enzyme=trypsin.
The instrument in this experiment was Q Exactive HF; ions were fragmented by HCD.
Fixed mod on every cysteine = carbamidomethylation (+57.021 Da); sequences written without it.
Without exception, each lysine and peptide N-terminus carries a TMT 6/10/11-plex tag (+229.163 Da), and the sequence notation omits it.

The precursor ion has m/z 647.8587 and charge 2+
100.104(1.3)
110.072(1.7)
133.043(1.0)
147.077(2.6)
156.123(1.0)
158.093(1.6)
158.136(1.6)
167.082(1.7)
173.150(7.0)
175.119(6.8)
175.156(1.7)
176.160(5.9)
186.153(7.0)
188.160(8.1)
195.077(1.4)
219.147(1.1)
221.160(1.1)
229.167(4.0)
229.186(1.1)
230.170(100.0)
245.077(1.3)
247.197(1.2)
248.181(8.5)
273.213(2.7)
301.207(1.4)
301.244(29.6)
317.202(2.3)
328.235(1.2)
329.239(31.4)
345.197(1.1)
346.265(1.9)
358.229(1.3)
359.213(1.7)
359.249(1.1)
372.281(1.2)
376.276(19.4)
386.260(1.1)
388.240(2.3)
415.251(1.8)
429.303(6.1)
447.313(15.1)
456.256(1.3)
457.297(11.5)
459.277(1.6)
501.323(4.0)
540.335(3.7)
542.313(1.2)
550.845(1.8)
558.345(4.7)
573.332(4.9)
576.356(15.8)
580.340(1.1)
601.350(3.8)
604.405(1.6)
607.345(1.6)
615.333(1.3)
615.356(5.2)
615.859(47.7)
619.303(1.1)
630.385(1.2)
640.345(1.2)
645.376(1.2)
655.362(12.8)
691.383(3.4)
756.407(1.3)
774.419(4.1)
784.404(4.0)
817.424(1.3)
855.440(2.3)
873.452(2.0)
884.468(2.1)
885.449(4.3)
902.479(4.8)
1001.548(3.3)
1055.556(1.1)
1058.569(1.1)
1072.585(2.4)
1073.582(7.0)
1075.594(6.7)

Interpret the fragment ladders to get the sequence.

The precursor appears at m/z 647.8587 with charge 2+; its neutral mass is 1293.703 Da.

y series, reading in from the C-terminus, initial value water plus a proton (19.018):
y1 376.276: +357.258 = K(+229.16)
y2 447.313: +71.037 = A
y3 576.356: +129.043 = E
y4 691.383: +115.027 = D
Delta mass, final y ion to intact peptide (MH+): 603.33 = a stretch of undetermined residues

b-ion series, N-terminus onward, starting at 1.007 (a proton):
b1 329.239: +328.232 = V with the terminal +229.16
b2 457.297: +128.058 = Q

Between the cleavages of b 457.297 and y 691.383, by the precursor mass: 147.04 = M(+15.99)

The peptide that matches is VQM[Oxidation]DEAK, with a calculated mass of 1293.700 Da.

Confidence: confident
Annotation: [(376.276, "y1"), (447.313, "y2"), (576.356, "y3"), (691.383, "y4"), (329.239, "b1"), (457.297, "b2"), (359.249, "y1-NH3"), (558.345, "y3-H2O"), (774.419, "y5-CH4SO"), (902.479, "y6-CH4SO"), (540.335, "b3-CH4SO"), (655.362, "b4-CH4SO"), (784.404, "b5-CH4SO"), (855.440, "b6-CH4SO"), (301.244, "a1"), (429.303, "a2"), (615.859, "precursor-CH4SO++"), (230.170, "whole tag")]